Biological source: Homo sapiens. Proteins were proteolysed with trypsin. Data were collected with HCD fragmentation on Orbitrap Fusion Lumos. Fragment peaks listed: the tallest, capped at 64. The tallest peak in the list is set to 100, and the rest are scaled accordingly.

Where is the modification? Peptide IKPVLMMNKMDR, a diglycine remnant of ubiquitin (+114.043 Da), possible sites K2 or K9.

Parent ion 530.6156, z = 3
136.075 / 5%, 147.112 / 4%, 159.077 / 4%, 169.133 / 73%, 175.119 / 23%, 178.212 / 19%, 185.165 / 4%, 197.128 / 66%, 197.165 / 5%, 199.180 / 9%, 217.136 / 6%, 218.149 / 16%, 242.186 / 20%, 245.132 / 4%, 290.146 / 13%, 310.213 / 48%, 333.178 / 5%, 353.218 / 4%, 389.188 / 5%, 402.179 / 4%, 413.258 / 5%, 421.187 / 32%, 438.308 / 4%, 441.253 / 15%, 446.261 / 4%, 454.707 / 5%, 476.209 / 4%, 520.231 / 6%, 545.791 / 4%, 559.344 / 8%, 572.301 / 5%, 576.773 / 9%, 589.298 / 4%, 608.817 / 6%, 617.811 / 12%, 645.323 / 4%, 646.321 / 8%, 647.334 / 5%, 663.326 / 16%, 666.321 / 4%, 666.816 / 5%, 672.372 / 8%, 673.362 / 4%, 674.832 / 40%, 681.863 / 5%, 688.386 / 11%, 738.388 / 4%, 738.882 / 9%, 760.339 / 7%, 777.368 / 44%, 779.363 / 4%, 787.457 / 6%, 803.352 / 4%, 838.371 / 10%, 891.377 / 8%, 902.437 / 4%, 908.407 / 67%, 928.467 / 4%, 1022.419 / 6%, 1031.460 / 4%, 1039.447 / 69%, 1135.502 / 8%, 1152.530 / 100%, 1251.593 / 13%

The answer is K9, corresponding to IKPVLMMNK[GG]MDR. Checked against y6 at 908.407, y7 at 1039.447 and y8 at 1152.530: K9 fits, no fit for K2.

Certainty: confident, 99%
Interpreted peaks:
m/z 175.12: y1 +R
m/z 290.15: y2 +D
m/z 421.19: y3 +M
m/z 663.33: y4 +K[GG]
m/z 777.37: y5 +N
m/z 389.19: y5++
m/z 908.41: y6 +M
m/z 454.71: y6++
m/z 1039.45: y7 +M
m/z 520.23: y7++
m/z 1152.53: y8 +L
m/z 576.77: y8++
m/z 1251.59: y9 +V
m/z 674.83: y10++ +P
m/z 738.88: y11++ +K
m/z 242.19: b2 +IK
m/z 438.31: b4 +PV
m/z 645.32: y4-H2O
m/z 760.34: y5-NH3
m/z 891.38: y6-NH3
m/z 1022.42: y7-NH3
m/z 1135.50: y8-NH3
m/z 666.32: y10-NH3++
m/z 169.13: PV-CO internal
m/z 197.13: PV internal
m/z 217.14: LM-CO internal
m/z 245.13: LM internal
m/z 310.21: PVL internal
m/z 441.25: PVLM internal
m/z 666.82: y10-NH3++ iso1